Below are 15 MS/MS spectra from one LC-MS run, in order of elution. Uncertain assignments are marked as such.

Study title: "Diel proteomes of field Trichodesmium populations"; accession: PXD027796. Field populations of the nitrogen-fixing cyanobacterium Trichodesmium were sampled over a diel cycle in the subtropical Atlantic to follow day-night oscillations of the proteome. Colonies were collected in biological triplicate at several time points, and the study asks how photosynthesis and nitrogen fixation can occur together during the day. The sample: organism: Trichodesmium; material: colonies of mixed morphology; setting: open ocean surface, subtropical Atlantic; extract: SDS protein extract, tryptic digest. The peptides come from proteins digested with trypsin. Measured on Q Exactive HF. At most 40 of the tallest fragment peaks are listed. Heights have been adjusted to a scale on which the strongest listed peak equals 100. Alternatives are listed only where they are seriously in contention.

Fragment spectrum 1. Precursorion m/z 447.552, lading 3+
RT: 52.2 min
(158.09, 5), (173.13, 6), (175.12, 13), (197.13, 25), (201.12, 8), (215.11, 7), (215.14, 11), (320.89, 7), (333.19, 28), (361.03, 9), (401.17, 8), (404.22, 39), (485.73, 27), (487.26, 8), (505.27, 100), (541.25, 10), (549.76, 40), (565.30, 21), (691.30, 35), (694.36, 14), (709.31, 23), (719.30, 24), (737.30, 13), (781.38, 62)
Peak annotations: y1-NH3 = 158.09 | int. VT-CO = 173.13 | y1 = 175.12 | int. VT = 201.12 | y2-NH3 = 215.11 | a2 = 215.14 | y3 = 333.19 | y4 = 404.22 | y10++ = 485.73 | y5-H2O = 487.26 | y5 = 505.27 | y11-NH3++ = 541.25 | y11++ = 549.76 | a7 = 709.31 | b7-H2O = 719.30 | b7 = 737.30
Interpretation: EIQEGSAVTATGR plus a sodium ion in place of a proton (+21.982 Da), site not determined, 90%

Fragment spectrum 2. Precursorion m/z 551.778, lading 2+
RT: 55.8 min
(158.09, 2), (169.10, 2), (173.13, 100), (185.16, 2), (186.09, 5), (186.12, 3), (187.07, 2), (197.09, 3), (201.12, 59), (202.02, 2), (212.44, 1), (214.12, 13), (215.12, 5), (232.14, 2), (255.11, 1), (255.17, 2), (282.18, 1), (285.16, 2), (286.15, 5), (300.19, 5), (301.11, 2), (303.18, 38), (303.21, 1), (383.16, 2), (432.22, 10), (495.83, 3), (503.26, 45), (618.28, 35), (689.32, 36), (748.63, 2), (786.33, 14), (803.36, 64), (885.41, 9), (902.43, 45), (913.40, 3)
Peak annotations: -
Interpretation: unassigned

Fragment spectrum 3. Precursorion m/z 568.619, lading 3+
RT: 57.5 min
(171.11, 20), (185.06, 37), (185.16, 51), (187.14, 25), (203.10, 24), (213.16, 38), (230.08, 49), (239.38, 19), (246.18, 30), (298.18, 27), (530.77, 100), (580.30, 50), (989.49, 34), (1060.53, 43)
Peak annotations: int. VA = 171.11 | int. IV-CO = 185.16 | int. TT = 203.10 | int. IV = 213.16 | b2 = 230.08 | y2 = 246.18 | y9++ = 530.77 | y10++ = 580.30 | y8 = 989.49 | y9 = 1060.53
Interpretation: DNTTIVAEGNE[Carbamidomethyl]KEVK, 10%; or DNTTIVAEGNEKE[Carbamidomethyl]VK, 10%; or DNTTIVAE[Carbamidomethyl]GNEKEVK, 10%; or DNTTIVAEGNEK[Carbamidomethyl]EVK, 5%

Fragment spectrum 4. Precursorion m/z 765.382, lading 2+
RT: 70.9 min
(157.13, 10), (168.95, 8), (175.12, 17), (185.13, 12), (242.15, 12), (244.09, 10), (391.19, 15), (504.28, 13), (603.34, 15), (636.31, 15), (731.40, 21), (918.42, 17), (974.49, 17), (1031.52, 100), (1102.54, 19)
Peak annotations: a2 = 157.13 | y1 = 175.12 | b2 = 185.13 | int. EN = 244.09 | y3 = 391.19 | y4 = 504.28 | y5 = 603.34 | y7 = 731.40 | y9 = 974.49 | y10 = 1031.52 | y11 = 1102.54
Interpretation: IAENAGQN[Deamidated]GAVISER, 95%; or IAENAGQ[Deamidated]NGAVISER, 5%

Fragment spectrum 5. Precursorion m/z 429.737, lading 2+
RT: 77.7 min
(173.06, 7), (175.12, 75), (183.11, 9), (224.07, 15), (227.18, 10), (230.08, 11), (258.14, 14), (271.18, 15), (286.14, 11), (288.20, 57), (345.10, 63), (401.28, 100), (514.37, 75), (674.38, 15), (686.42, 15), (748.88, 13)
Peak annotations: b1 = 173.06 | y1 = 175.12 | int. II = 227.18 | b2 = 230.08 | y2-NH3 = 271.18 | int. GDI = 286.14 | y2 = 288.20 | b3 = 345.10 | y3 = 401.28 | y4 = 514.37 | y6 = 686.42
Interpretation: [Carbamidomethyl]-DGDIILR, 85%

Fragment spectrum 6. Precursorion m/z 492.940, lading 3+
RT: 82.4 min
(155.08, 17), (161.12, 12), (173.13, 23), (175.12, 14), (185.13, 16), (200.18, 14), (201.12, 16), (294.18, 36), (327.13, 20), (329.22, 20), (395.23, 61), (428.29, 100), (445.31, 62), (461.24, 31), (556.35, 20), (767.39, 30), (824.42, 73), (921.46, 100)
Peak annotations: int. PG = 155.08 | int. VT-CO = 173.13 | a2 = 200.18 | int. VT = 201.12 | y2 = 294.18 | int. PGD[Carbamidomethyl] = 327.13 | b3 = 329.22 | y3 = 395.23 | b4 = 428.29 | y8++ = 461.24 | b5 = 556.35 | y6 = 767.39 | y7 = 824.42 | y8 = 921.46
Interpretation: KVTVQPGD[Carbamidomethyl]TVTFK, 70%

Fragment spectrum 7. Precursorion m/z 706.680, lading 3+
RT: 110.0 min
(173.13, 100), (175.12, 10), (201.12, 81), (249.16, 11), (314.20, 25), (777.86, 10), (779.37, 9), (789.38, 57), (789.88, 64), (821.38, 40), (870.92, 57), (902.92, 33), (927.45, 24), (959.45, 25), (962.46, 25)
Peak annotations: a2 = 173.13 | y1 = 175.12 | b2 = 201.12 | b3 = 314.20 | y13++ = 777.86 | b14++ = 789.88 | y14++ = 821.38 | y15++ = 902.92 | y16++ = 959.45
Interpretation: SLLYSD[Carbamidomethyl]ITRP[Oxidation]GGNMYTTR, 25%; or SLLYSD[Carbamidomethyl]ITRPGGNM[Oxidation]YTTR, 10%

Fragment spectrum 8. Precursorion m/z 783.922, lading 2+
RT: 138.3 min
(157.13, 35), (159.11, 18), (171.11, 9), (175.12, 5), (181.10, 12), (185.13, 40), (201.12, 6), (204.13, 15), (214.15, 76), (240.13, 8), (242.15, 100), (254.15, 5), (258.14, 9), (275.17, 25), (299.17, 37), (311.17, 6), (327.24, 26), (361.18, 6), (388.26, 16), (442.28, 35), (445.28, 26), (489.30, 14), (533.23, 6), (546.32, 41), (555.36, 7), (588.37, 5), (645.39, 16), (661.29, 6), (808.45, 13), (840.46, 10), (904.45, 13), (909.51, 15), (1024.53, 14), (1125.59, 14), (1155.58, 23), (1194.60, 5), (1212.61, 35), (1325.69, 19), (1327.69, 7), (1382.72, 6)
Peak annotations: -
Interpretation: unidentified

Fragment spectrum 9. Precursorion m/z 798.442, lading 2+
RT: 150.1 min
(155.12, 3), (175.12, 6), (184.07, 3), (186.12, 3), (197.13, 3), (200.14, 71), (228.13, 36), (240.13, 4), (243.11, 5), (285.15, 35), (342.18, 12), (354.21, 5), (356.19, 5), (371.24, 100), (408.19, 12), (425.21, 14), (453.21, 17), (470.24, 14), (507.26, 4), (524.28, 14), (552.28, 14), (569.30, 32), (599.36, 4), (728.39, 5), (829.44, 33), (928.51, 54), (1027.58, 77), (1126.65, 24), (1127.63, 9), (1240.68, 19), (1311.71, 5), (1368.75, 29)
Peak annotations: y1 = 175.12 | int. PV = 197.13 | a2 = 200.14 | b2 = 228.13 | int. GAN = 243.11 | b3 = 285.15 | int. GANV = 342.18 | y3-NH3 = 354.21 | b4 = 356.19 | y3 = 371.24 | b5-NH3 = 453.21 | b5 = 470.24 | b6-NH3 = 552.28 | b6 = 569.30 | y9 = 1027.58 | y10 = 1126.65 | y11 = 1240.68 | y13 = 1368.75
Interpretation: [Carbamidomethyl]-GLGANVIVTEVDPVR, 45%

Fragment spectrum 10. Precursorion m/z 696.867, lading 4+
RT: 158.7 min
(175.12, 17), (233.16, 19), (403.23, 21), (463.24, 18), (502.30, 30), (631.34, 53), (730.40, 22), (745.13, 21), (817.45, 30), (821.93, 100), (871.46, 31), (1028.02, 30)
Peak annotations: y1 = 175.12 | y3 = 403.23 | y4 = 502.30 | y5 = 631.34 | y6 = 730.40 | b15++ = 821.93 | b16++ = 871.46 | b19++ = 1028.02
Interpretation: LRVEGPATVTAD[Methyl]RFDVPSEVEVIDR, 10%; or LRVEGPATVTADRFD[Methyl]VPSEVEVIDR, 10%; or LR[Methyl]VEGPATVTADRFDVPSEVEVIDR, 5%; or LRVEGPATVTADR[Methyl]FDVPSEVEVIDR, 5%

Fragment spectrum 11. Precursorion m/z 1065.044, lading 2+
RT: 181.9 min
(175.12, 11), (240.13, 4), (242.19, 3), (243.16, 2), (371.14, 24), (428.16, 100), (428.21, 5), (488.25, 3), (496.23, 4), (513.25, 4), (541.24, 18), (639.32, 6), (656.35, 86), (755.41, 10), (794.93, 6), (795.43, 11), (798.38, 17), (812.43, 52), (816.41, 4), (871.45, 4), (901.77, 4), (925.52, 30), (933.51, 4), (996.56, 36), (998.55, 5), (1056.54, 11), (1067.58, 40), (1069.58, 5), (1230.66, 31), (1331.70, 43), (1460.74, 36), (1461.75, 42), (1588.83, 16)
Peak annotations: y1 = 175.12 | int. LK = 242.19 | b3 = 371.14 | b4 = 428.16 | y5 = 488.25 | a5 = 513.25 | b5 = 541.24 | y7-NH3 = 639.32 | y7 = 656.35 | y8 = 755.41 | y16++ = 794.93 | y16++ isotope = 795.43 | b7 = 798.38 | y9 = 812.43 | y10 = 925.52 | y11 = 996.56 | prec-NH3++ = 1056.54 | y12 = 1067.58 | y13 = 1230.66 | y14 = 1331.70 | y15 = 1460.74 | y15 isotope = 1461.75 | y16 = 1588.83
Interpretation: C[Carbamidomethyl]LN[Ammonia-loss]GLKETYAALGVPAGNAAR, 75%

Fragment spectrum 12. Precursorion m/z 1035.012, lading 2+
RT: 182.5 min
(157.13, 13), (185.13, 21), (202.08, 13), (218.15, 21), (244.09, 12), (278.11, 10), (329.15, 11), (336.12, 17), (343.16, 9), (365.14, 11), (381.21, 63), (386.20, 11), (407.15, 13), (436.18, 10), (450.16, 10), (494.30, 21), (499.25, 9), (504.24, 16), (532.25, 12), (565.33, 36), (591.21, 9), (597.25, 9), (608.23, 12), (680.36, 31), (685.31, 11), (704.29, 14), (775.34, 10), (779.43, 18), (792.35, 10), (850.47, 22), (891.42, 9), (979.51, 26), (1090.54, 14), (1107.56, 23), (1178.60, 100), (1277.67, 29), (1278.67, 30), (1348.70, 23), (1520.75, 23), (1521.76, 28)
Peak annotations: a2 = 157.13 | b2 = 185.13 | int. SN = 202.08 | y2 = 218.15 | int. D[Carbamidomethyl]A = 244.09 | int. NY = 278.11 | int. AQE = 329.15 | int. YD[Carbamidomethyl] = 336.12 | int. D[Carbamidomethyl]AV = 343.16 | int. SNY = 365.14 | y3 = 381.21 | b4 = 386.20 | int. YD[Carbamidomethyl]A = 407.15 | int. ASNY = 436.18 | int. NYD[Carbamidomethyl] = 450.16 | y4 = 494.30 | b5-NH3 = 532.25 | y5 = 565.33 | y6 = 680.36 | b6-NH3 = 704.29 | y7 = 779.43 | b7 = 792.35 | y8 = 850.47 | b8 = 891.42 | y9 = 979.51 | y10-NH3 = 1090.54 | y10 = 1107.56 | y11 = 1178.60 | y12 = 1277.67 | y12 isotope = 1278.67 | y13 = 1348.70 | y14 = 1520.75 | y14 isotope = 1521.76
Interpretation: LASNYD[Carbamidomethyl]AVAQEAVDAIYAK, 90%

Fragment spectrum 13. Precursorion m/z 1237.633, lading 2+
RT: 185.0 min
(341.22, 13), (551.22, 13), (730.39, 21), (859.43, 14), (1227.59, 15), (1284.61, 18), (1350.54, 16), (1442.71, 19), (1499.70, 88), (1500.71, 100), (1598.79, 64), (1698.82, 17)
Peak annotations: b3 = 341.22 | int. INYC[Carbamidomethyl] = 551.22 | y7 = 730.39 | y8 = 859.43 | y11 = 1227.59 | y12 = 1284.61 | y14 = 1442.71 | y15 = 1499.70 | y15 isotope = 1500.71 | y16 = 1598.79
Interpretation: LINYC[Carbamidomethyl]LVVGGTGPVD[Carbamidomethyl]EWGIAGAR, 35%; or LINYC[Carbamidomethyl]LVVGGTGPVDE[Carbamidomethyl]WGIAGAR, 5%

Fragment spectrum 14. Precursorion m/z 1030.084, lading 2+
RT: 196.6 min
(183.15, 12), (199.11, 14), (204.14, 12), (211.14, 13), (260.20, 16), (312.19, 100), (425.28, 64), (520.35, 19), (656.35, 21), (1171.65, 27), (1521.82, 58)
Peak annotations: int. PL-CO = 183.15 | b2 = 199.11 | int. PL = 211.14 | y2 = 260.20 | b3 = 312.19 | b4 = 425.28 | b5-H2O = 520.35 | y14 = 1521.82
Interpretation: TPLIIGSKEDVALVESFIK, 85%

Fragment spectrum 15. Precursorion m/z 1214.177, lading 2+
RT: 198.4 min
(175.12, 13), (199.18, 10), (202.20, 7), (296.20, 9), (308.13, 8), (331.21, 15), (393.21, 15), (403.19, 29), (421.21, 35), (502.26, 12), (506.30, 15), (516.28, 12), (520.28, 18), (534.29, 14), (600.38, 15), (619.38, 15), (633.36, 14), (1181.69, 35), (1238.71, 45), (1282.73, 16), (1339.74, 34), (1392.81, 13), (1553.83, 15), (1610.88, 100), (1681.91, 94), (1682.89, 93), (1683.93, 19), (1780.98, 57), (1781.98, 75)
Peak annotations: y1 = 175.12 | b3-H2O = 296.20 | y3 = 331.21 | int. VTYG = 421.21 | a5 = 506.30 | b5-H2O = 516.28 | b5 = 534.29 | y6 = 600.38 | y11 = 1238.71 | y12 = 1339.74 | y14 = 1553.83 | y15 = 1610.88 | y16 = 1681.91 | y17 = 1780.98 | y17 isotope = 1781.98
Interpretation: LVTYGIVAGDVTPIE[Carbamidomethyl]EIGLVGVR, 20%; or LVTYGIVAGDVTPIEE[Carbamidomethyl]IGLVGVR, 20%